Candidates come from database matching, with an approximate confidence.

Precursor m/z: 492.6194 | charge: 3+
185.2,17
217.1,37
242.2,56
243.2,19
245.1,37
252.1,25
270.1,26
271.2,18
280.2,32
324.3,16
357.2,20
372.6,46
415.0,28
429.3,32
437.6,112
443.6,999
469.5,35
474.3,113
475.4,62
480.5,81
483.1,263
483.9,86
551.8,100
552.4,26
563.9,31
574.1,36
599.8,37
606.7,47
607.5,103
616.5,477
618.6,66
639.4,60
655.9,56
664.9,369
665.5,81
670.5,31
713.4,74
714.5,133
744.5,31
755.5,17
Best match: FPETSGIGIK[Label:13C(6)15N(2)]PVSK[Label:13C(6)15N(2)] (firm, 99%)
PTMs: a heavy SILAC label on K10 and a heavy SILAC label on K14; Elemental formula: C55[13C]12H110N12[15N]4O20; Precursor mass error: -0.2 ppm; Matched intensity: 59%; Bonds covered: 6 of 13; Species: Staphylococcus aureus; Observed mass: 1474.836 Da
Explained peaks: {"443.6": "y13^3", "616.5": "y12^2", "664.9": "y13^2", "607.5": "y12-18^2", "551.8": "y11^2", "242.2": "y2", "372.6": "y7^2", "245.1": "b2", "217.1": "a2", "429.3": "y8^2", "670.5": "y6-17", "744.5": "y7"}

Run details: Sample organism: Staphylococcus aureus subsp. aureus str. Newman. Conditions of this sample: strain: Newman; material: cells; medium: chemically defined medium without methionine; treatment: methionine addition after methionine deprivation; dose: 10 mM methionine. Digestion was done with trypsin. Fragments were measured at unit resolution, so match them within 0.5 m/z.